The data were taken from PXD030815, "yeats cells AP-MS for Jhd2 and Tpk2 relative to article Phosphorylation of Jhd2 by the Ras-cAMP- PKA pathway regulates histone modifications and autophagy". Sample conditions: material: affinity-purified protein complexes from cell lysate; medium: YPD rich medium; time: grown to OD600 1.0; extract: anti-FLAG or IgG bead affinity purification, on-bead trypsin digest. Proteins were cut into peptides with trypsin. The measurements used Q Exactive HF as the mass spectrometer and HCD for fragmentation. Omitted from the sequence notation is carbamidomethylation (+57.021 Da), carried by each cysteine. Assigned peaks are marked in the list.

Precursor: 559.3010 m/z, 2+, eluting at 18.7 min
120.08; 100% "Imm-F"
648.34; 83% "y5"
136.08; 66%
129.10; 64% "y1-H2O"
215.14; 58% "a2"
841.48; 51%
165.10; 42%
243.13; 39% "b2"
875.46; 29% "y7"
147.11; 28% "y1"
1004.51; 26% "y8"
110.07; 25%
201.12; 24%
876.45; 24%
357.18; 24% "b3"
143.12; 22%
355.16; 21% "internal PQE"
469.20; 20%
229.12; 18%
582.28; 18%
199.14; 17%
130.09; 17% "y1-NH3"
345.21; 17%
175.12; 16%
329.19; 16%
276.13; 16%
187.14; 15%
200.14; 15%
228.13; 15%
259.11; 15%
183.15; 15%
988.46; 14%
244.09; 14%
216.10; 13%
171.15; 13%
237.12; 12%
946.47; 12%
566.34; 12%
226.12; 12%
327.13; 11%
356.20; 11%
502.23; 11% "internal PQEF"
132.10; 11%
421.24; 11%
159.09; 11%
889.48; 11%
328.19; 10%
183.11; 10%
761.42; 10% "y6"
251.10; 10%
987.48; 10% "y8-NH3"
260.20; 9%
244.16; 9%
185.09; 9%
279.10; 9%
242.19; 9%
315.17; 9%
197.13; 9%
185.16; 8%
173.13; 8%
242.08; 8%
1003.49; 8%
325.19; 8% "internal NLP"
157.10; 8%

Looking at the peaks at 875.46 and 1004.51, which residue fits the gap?
The distance between the peaks is 129.05, which fits the residue mass of glutamate (E), 129.04.

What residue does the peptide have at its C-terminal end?
Lysine (K).

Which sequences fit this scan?
#1 IENLPQEFK: 90%